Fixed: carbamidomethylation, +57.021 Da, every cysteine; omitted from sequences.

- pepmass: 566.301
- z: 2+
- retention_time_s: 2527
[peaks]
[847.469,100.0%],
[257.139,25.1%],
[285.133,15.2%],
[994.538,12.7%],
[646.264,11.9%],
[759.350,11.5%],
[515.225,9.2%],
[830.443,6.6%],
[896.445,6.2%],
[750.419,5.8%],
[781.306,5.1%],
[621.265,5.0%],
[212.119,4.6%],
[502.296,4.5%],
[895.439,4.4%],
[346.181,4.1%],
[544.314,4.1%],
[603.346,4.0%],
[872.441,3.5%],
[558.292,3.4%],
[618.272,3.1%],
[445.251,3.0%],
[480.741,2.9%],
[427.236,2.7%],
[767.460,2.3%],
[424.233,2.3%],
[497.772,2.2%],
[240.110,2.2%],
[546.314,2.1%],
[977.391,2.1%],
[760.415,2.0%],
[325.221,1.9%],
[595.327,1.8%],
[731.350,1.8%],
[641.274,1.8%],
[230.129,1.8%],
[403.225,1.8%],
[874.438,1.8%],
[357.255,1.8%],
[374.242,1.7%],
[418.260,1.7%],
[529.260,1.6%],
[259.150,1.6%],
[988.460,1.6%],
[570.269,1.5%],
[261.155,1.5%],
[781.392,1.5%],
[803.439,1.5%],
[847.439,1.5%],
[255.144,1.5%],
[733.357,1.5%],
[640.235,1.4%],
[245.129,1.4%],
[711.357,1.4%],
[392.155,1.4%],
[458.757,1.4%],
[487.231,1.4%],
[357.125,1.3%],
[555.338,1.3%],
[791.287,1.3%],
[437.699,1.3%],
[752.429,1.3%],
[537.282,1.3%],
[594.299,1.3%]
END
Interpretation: HFPFTVIDR
ID confidence: 99%
Other candidates: nothing close
PTMs: none | Calculated monoisotopic mass: 1130.5873 Da | Share of listed intensity explained: 57% | Backbone bonds with an ion: 6 of 8 | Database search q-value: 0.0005 | Source protein: Endoplasmic reticulum chaperone BIP (BJG266_LOCUS512, A0A813MKX9)
Explained peaks: y3 (403.225); y4 (502.296); y5 (603.346); y6 (750.419); y7 (847.469); y7++ (424.233); y8 (994.538); y8++ (497.772); b2 (285.133); b4 (529.260); y7-NH3 (830.443); b6-H2O (711.357); a2 (257.139); internal FP (245.129)

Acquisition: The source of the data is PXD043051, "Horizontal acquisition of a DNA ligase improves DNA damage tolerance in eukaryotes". Source organism: Adineta vaga. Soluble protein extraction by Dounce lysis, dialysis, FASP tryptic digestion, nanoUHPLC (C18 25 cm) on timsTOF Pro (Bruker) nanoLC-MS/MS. The sample: material: whole animal soluble protein extract. Protease: trypsin. The mass spectrometer was timsTOF Pro.